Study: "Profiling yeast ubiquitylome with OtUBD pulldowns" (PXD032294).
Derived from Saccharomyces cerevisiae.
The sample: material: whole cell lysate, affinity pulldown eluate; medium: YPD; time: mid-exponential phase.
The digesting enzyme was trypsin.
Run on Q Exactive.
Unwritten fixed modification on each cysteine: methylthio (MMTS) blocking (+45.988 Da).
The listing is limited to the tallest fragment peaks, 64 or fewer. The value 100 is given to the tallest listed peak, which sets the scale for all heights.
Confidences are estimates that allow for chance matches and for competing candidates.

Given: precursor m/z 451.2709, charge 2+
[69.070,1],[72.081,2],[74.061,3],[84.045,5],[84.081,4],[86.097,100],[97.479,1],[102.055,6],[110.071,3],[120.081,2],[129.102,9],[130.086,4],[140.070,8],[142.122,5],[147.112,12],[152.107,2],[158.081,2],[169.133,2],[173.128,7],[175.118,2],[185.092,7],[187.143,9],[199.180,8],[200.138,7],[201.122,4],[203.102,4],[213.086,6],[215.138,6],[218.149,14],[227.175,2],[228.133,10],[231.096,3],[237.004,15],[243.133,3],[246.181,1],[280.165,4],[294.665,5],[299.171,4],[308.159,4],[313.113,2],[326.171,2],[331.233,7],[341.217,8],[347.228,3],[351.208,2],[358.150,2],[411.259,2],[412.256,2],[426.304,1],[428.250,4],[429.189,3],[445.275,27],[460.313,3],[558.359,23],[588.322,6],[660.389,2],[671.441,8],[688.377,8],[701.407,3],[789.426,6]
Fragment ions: y1 at 147.112, y2 at 218.149, y3 at 331.233, y4 at 445.275, y5 at 558.359, y6 at 671.441, b2 at 231.096, y1-H2O at 129.102, y1-NH3 at 130.086, y2-H2O at 200.138, y2-NH3 at 201.122, y4-NH3 at 428.250, b2-H2O at 213.086, b3-H2O at 326.171, a1 at 102.055, a2 at 203.102, internal-TL-CO at 187.143, internal-LI-CO at 199.180, internal-TL at 215.138, internal-LI at 227.175, internal-IN at 228.133, internal-NIA at 299.171, internal-LIN at 341.217, internal-INIA at 412.256, Imm-T at 74.061, Imm-E-H2O at 84.045, Imm-K-NH3 at 84.081, Imm-L/I at 86.097
Best candidate: ETLINIAK
Estimated confidence: confident, 99%
Alternatives: none close
Mods: none
Molecular formula: C40H72N10O13
Monoisotopic mass: 900.5280 Da
Intensity explained: 71%
Bond coverage: 6 of 7
Source protein: T-complex protein 1 subunit alpha (TCP1, P12612)
Protein positions: 154-161
Organism: Saccharomyces cerevisiae
Observed mass: 900.527 Da